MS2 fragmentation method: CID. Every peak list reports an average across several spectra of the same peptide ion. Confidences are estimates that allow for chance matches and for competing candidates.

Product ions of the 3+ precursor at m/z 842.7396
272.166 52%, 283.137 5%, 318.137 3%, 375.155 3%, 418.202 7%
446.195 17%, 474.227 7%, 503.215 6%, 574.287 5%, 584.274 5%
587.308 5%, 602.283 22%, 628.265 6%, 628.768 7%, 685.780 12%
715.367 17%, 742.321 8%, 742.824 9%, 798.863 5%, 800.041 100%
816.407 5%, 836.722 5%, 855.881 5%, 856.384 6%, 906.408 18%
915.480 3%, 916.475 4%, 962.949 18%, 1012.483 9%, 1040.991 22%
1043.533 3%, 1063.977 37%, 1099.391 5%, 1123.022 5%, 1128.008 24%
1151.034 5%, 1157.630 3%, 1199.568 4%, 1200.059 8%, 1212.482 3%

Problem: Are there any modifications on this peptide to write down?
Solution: Yes. Present: deamidation on N13 and carbamidomethylation on C18.

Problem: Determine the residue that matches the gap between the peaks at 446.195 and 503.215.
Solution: The two peaks differ by 57.020; this matches glycine (G), residue mass 57.021.

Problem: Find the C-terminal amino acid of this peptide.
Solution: Arginine, symbol R.

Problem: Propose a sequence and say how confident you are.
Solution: GAPGYGVITNIIN[Deamidated]GGIEC[Carbamidomethyl]GHGTDPR (high)

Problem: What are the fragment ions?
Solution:
272.166: y2 +PR
628.265: y12²⁺
685.780: y13²⁺ +N[Deamidated]
742.321: y14²⁺ +I
798.863: y15²⁺ +I
855.881: y16²⁺ +N
906.408: y17²⁺ +T
962.949: y18²⁺ +I
1012.483: y19²⁺ +V
1040.991: y20²⁺ +G
1151.034: y22²⁺ +GY
1199.568: y23²⁺ +P
800.041: y23³⁺
283.137: b4
446.195: b5 +Y
503.215: b6 +G
602.283: b7 +V
715.367: b8 +I
816.407: b9 +T
1043.533: b11 +NI
1128.008: b23²⁺
584.274: b7-H2O
418.202: a5
574.287: a7
836.722: precursor-H2O³⁺
318.137: internal PGY
375.155: internal PGYG
474.227: internal PGYGV
587.308: internal PGYGVI
628.768: y12²⁺ M+1
742.824: y14²⁺ M+1
856.384: y16²⁺ M+1
1200.059: y23²⁺ M+1